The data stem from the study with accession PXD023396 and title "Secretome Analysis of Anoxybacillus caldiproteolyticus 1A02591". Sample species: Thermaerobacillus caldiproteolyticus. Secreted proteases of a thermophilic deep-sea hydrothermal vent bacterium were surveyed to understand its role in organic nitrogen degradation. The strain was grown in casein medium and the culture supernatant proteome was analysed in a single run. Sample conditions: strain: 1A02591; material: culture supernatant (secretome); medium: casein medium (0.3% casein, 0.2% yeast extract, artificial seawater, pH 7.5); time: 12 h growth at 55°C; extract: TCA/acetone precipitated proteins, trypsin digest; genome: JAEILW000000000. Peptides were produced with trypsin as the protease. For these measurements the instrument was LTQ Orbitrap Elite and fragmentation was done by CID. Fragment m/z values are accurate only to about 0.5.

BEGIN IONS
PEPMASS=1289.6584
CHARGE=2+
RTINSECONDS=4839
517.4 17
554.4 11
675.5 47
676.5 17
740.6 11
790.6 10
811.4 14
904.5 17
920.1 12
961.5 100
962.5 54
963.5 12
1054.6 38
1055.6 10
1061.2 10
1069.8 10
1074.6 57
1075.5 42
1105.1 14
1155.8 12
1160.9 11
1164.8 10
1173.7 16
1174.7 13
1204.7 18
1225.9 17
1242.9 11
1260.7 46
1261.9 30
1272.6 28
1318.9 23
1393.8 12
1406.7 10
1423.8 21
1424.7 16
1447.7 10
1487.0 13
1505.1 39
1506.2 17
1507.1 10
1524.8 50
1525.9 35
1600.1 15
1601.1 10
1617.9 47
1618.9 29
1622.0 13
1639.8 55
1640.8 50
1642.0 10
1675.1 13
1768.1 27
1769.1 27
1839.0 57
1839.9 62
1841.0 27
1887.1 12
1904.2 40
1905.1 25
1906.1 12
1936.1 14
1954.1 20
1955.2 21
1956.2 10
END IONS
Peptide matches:
1. AVAQALADAKDTYSVIGGGDSAAAVEK (almost certain)
Chemical formula: C110H180N30O41; Theoretical neutral mass: 2577.2922 Da; Mass error: +3.9 ppm; Explained intensity: 77%; Bond coverage: 18 of 26; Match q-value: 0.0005; Protein match: Phosphoglycerate kinase (pgk, A0A7W0C0J8); Position in protein: 333-359; Protein's organism: Thermaerobacillus caldiproteolyticus; Residues the ladder does not order: A1-V2, A3-Q4, S21-A22, A23-K27
Fragment annotation: y5 517.4, b6 554.4, y7 675.5, y7 13C 676.5, b8 740.6, y8 790.6, b9 811.4, y10 904.5, y19(2+) 920.1, y11 961.5, y11 13C 962.5, b11 1054.6, b11 13C 1055.6, y22(2+) 1069.8, y12 1074.6, y12 13C 1075.5, y23(2+) 1105.1, b12 1155.8, y13 1173.7, y13 13C 1174.7, y25(2+) 1204.7, y14 1260.7, y14 13C 1261.9, y15-NH3 1406.7, y15 1423.8, y15 13C 1424.7, y16 1524.8, y16 13C 1525.9, b16 1617.9, b16 13C 1618.9, y17 1639.8, y17 13C 1640.8, y18 1768.1, y18 13C 1769.1, y19 1839.0, y19 13C 1839.9, b20 1904.2, b20 13C 1905.1, y20 1954.1, y20 13C 1955.2